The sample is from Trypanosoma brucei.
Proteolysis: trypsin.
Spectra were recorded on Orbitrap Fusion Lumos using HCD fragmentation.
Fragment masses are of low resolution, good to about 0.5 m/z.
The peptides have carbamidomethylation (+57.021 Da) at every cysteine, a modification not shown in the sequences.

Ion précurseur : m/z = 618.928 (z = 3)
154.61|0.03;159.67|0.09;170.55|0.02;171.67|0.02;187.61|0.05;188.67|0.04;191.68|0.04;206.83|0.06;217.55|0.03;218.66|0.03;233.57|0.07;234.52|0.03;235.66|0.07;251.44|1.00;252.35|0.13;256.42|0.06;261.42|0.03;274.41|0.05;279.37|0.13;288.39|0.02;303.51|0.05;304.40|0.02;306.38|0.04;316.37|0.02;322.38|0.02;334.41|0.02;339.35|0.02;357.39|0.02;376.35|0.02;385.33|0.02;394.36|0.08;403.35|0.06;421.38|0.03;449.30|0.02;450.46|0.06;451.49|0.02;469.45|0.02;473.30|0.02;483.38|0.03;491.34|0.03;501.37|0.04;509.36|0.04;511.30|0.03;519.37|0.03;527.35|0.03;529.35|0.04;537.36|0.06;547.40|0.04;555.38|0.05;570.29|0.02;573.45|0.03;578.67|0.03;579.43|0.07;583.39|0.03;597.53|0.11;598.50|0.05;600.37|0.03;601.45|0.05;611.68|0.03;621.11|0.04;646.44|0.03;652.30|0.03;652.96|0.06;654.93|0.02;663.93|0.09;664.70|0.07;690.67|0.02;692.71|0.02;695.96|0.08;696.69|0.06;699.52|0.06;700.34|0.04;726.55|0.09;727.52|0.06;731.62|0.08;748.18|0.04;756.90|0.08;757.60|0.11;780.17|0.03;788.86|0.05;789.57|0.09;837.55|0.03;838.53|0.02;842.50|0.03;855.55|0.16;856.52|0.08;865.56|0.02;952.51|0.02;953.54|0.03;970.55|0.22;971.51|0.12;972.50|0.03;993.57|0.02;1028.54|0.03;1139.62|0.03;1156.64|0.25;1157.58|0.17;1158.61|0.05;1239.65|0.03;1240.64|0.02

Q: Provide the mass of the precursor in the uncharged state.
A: (m/z − 1.00728) × 3 = 1853.762 Da.

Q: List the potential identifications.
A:
1. DYDASM(+15.99)WDEEFFRK (firm)

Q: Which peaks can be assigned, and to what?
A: a_2 = 251.44, b_2 = 279.37, b_3 = 394.36, y_3 = 450.46, y_3 isotope = 451.49, y_4 = 597.53, y_4 isotope = 598.50, y_10++ = 695.96, y_5 = 726.55, y_11++ = 731.62, y_6-H2O = 837.55, y_6 = 855.55, y_6 isotope = 856.52, y_7 = 970.55, y_7 isotope = 971.51, y_8 = 1156.64, y_8 isotope = 1157.58

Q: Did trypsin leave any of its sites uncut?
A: 1, C-terminal to R13.